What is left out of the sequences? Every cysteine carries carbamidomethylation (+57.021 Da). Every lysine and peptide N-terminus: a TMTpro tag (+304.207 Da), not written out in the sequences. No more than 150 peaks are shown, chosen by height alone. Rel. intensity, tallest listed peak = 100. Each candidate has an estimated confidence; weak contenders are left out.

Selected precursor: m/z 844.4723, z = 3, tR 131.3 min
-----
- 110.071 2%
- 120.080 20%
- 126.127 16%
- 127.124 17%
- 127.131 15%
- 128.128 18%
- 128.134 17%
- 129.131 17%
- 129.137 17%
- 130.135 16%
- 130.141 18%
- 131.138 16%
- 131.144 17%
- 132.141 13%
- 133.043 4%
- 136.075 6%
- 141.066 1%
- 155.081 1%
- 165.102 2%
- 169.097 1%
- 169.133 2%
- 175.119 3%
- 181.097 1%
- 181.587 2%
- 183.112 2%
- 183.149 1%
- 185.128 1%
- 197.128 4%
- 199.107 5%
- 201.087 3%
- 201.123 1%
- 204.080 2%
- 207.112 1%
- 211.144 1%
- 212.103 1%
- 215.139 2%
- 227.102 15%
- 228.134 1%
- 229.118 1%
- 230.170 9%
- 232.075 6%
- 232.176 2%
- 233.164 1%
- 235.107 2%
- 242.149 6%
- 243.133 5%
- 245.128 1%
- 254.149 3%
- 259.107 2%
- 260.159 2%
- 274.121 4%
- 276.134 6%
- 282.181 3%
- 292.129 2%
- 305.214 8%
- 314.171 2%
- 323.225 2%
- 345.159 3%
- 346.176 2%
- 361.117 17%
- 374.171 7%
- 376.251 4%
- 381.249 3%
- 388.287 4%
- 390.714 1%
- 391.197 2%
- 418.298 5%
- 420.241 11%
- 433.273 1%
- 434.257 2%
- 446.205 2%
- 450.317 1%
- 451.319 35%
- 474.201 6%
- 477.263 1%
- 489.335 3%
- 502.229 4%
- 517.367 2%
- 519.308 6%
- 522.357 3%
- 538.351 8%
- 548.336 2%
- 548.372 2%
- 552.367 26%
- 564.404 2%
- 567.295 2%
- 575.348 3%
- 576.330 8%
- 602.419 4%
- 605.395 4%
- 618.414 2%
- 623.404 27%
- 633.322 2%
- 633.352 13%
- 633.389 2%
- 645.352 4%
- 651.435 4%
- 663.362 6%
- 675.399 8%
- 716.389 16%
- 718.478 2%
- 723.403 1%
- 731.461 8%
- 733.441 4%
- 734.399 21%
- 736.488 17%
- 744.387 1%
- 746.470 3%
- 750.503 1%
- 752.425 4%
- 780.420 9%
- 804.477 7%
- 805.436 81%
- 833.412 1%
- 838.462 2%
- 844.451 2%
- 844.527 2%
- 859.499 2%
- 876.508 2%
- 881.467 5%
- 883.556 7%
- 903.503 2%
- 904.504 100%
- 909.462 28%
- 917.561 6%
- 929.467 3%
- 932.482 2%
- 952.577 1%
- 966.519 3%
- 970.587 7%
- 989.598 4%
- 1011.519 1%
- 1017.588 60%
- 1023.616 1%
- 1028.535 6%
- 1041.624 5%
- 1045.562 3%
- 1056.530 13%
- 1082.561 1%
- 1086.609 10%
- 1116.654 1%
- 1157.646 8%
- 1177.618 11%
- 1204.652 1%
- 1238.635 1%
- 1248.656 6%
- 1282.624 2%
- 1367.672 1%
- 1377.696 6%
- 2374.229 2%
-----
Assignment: DGVSAAVICAELASFLATK
Probability: 0.98
Other contenders: none
Formula: C100[13C]14H189N23[15N]4O34S
From protein: Phosphopentomutase (Pgm2, Q7TSV4)
Position in protein: 447-465
Fragment ions: 120.080 imm F, 126.127 reporter, 127.124 reporter, 127.131 reporter, 128.128 reporter, 128.134 reporter, 129.131 reporter, 129.137 reporter, 130.135 reporter, 130.141 reporter, 131.138 reporter, 131.144 reporter, 132.141 reporter, 133.043 imm C(cam), 185.128 int. LA, 201.087 int. AE, 204.080 int. CA-CO, 207.112 int. SF-CO, 215.139 int. EL-CO, 232.075 int. CA, 235.107 int. SF, 242.149 int. AAV, 243.133 int. EL, 274.121 int. IC, 305.214 intact tag, 314.171 int. AEL, 345.159 int. ICA, 361.117 int. CAE, 420.241 b1, 433.273 y5-H2O++, 451.319 y1, 474.201 int. ICAE, 477.263 b2, 548.336 a3, 552.367 y2, 576.330 b3, 605.395 y3-H2O, 623.404 y3, 645.352 b4-H2O, 663.362 b4, 716.389 b5-H2O, 718.478 y4-H2O, 734.399 b5, 736.488 y4, 805.436 b6, 838.462 precursor-H2O+++, 876.508 a7, 883.556 y5, 904.504 b7, 952.577 y6-H2O, 970.587 y6, 989.598 a8, 1017.588 b8, 1023.616 y7-H2O, 1041.624 y7, 1177.618 b9, 1248.656 b10, 1377.696 b11
Further peaks fit a co-eluting peptide: LVSEAIAAGIFNDLGSGSNIDLCVISK, charge 4, m/z 843.71; its peaks: 517.367 b2, 538.351 y2, 651.435 y3, 733.441 b4, 750.503 y4, 804.477 b5, 917.561 b6, 1116.654 b9

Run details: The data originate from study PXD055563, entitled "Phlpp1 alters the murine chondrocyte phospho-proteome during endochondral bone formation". organism=Mus musculus. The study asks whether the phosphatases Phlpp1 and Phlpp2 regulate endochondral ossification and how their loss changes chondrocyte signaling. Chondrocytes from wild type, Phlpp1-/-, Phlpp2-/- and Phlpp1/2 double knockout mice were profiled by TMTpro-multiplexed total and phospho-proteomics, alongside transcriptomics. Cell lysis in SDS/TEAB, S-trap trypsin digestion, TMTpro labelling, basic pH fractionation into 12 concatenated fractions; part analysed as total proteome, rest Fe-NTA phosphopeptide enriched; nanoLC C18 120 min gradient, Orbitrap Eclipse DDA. Experimental condition: material: chondrocytes; extract: total protein (unenriched); fraction: 01. The protease here was trypsin.